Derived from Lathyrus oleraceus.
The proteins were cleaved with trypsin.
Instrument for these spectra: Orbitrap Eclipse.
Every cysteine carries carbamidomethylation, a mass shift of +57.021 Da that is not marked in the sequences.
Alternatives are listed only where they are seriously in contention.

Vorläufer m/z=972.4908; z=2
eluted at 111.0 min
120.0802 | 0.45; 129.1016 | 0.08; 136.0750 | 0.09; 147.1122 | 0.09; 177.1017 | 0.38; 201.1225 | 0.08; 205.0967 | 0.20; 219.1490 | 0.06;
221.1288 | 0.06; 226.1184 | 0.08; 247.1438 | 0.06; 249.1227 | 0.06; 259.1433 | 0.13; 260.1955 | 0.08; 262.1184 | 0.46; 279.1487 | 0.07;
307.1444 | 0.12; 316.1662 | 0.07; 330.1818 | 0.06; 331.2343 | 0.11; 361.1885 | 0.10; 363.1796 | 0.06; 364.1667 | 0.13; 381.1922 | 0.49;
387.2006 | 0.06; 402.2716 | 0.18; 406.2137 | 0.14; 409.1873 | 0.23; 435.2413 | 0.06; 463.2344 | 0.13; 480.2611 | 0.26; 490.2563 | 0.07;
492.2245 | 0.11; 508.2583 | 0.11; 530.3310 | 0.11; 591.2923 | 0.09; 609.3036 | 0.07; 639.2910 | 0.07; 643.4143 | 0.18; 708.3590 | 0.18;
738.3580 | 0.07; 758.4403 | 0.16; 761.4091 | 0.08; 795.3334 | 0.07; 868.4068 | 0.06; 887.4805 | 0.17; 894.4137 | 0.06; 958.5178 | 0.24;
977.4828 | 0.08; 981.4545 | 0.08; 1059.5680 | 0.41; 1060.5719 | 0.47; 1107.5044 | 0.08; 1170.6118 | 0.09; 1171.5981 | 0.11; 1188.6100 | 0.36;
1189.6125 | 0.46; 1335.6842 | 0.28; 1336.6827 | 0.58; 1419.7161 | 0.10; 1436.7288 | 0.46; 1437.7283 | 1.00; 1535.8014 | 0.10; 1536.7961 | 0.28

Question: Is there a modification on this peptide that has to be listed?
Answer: Modifications to report: none.

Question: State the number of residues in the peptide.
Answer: Peptide length = 18 residues.

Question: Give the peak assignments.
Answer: y(1) at 147.11; y(2) at 260.20; y(3) at 331.23; y(4) at 402.27; y(5) at 530.33; y(6) at 643.41; y(7) at 758.44; y(8) at 887.48; y(9) at 958.52; y(10) at 1059.57; y(11) at 1188.61; y(12) at 1335.68; y(13) at 1436.73; y(14) at 1535.80; b(2) at 205.10; b(3) at 262.12; b(4) at 409.19; b(5) at 508.26; b(6) at 609.30; y(1)-H2O at 129.10; b(6)-H2O at 591.29; b(7)-H2O at 738.36; a(2) at 177.10; a(4) at 381.19; a(5) at 480.26; VT internal at 201.12; FV-CO internal at 219.15; TF-CO internal at 221.13; FV internal at 247.14; TF internal at 249.12; imm F at 120.08; y(10) iso1 at 1060.57; y(11) iso1 at 1189.61

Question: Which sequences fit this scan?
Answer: GFGFVTFETAEDLQAALK (confidence 0.99)

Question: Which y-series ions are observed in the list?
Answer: y1, y2, y3, y4, y5, y6, y7, y8, y9, y10, y11, y12, y13 and y14.